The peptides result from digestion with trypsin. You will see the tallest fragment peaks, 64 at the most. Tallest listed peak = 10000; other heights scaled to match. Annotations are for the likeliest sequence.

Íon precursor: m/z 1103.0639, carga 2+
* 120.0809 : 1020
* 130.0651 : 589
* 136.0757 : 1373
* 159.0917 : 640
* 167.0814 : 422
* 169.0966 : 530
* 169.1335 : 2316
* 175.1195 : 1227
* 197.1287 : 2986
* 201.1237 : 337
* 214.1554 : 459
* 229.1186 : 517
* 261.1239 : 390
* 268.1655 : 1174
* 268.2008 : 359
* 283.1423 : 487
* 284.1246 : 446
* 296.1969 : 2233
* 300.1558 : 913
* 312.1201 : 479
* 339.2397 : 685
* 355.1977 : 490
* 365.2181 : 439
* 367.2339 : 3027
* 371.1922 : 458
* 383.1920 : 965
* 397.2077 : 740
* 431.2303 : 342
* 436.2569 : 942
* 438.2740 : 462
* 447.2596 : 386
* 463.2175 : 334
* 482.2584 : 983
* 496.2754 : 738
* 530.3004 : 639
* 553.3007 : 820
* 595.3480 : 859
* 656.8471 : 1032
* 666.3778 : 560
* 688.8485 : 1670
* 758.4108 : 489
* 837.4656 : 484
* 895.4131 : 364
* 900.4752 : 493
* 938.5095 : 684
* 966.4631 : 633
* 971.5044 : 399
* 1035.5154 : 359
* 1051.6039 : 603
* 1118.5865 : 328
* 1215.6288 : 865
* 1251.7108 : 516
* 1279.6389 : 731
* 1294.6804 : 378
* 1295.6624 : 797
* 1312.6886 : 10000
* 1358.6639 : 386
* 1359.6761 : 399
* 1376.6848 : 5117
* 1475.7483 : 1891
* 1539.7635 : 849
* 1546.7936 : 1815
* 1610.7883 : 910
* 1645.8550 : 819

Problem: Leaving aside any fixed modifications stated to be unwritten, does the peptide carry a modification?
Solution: Yes. Mods: oxidation on M16.

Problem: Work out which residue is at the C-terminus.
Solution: R, that is, arginine.

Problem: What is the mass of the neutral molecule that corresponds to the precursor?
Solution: 2204.113 Da [(m/z − 1.00728) × 2].

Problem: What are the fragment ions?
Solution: y1 +R = 175.1195; y9 = 1035.5154; y11 +PF = 1279.6389; y12 +P = 1376.6848; y12(2+) = 688.8485; y13 +Y = 1539.7635; y14 +A = 1610.7883; b2 +LD = 229.1186; b3 +A = 300.1558; b4 +P = 397.2077; b5 +V = 496.2754; b6 +V = 595.3480; b7 +A = 666.3778; y8-64 = 900.4752; y10-64 = 1118.5865; y12-64 = 1312.6886; y12-18 = 1358.6639; y12-17 = 1359.6761; y12-64(2+) = 656.8471; y13-64 = 1475.7483; y14-64 = 1546.7936; y15-64 = 1645.8550; a2 = 201.1237; int APV = 268.1655; int DAP = 284.1246; int PVV = 296.1969; int APVV = 367.2339; int DAPV = 383.1920; int VAYP = 431.2303; int PVVAY = 530.3004; Imm-F = 120.0809; Imm-Y = 136.0757

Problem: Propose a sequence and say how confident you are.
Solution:
1. LDAPVVAYPPFAGTEM[Oxidation]ELLR, probability 0.99

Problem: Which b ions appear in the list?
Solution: b2, b3, b4, b5, b6 and b7.

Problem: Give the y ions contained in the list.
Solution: y1, y9, y11, y12, y13 and y14.

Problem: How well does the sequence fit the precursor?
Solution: Taking 1103.0666 as the calculated m/z, the error equals -2.5 ppm.

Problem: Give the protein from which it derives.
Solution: Uncharacterized protein (PTSG_01550, F2U0P0, Salpingoeca rosetta), residues 256 to 275.